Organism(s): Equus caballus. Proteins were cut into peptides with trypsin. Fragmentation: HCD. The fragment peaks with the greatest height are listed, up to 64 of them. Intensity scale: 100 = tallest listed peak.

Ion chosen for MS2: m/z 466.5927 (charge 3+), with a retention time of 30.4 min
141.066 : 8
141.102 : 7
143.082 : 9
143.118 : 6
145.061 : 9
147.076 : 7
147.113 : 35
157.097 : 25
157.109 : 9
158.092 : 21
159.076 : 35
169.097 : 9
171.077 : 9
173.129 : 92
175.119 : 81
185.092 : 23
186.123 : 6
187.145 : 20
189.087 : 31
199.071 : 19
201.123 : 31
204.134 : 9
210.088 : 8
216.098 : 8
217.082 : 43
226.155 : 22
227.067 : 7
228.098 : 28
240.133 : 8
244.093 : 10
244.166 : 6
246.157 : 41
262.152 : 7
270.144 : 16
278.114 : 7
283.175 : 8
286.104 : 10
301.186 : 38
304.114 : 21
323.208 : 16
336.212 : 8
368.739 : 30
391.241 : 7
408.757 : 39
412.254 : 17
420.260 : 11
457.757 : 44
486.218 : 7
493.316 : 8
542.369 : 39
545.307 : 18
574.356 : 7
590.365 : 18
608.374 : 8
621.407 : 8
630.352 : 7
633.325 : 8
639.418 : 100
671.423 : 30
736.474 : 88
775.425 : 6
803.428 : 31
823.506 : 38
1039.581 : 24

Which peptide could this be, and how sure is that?
ASSLSESPPPKAVK 0.99

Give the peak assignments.
639.42 y(6)
736.47 y(7)
542.37 y(5)
823.51 y(8)
147.11 y(1)
159.08 b(2)
368.74 y(7)^2+
228.10 b(3)-H2O
1039.58 y(10)
304.11 internal SES
590.37 internal PPPKAV
412.25 y(8)^2+
323.21 internal PPK
420.26 internal PPPK
286.10 internal SES-H2O
141.07 b(2)-H2O
493.32 internal PPKAV